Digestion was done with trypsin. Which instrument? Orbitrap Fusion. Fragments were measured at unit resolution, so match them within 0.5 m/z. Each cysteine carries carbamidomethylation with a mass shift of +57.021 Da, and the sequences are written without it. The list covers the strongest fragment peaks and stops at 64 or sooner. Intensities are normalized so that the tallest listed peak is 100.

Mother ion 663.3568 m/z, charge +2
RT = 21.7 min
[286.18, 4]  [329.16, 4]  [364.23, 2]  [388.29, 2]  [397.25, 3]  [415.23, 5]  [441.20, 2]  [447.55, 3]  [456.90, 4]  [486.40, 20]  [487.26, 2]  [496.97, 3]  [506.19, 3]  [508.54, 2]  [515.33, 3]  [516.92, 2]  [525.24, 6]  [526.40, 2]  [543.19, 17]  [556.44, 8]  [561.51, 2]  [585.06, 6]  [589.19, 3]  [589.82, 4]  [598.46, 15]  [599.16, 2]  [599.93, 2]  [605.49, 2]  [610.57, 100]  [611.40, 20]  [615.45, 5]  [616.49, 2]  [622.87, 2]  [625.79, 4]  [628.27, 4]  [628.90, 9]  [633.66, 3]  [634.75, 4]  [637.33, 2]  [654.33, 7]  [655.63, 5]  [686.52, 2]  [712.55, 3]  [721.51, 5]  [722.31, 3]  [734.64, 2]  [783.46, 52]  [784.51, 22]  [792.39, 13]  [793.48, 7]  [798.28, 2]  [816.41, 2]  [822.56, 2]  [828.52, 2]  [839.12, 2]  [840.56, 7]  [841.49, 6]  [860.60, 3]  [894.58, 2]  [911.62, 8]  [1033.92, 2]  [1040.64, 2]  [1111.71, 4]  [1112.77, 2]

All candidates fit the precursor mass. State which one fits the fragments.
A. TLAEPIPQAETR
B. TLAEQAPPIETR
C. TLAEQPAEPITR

Final answer: C, TLAEQPAEPITR. b and y ions matched to peaks: 8 for A, 10 for B and 12 for C.

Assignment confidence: 0.99
Peaks accounted for:
ion	m/z
b3	286.18
b4-H2O	397.25
b4	415.23
y4	486.40
y4 13C	487.26
a5	515.33
b5-H2O	525.24
b5	543.19
y10 2+	556.44
y5-NH3	598.46
y5	615.45
y5 13C	616.49
y6	686.52
y7	783.46
y7 13C	784.51
b8-H2O	822.56
b8	840.56
y8	911.62
y9	1040.64
y10	1111.71
y10 13C	1112.77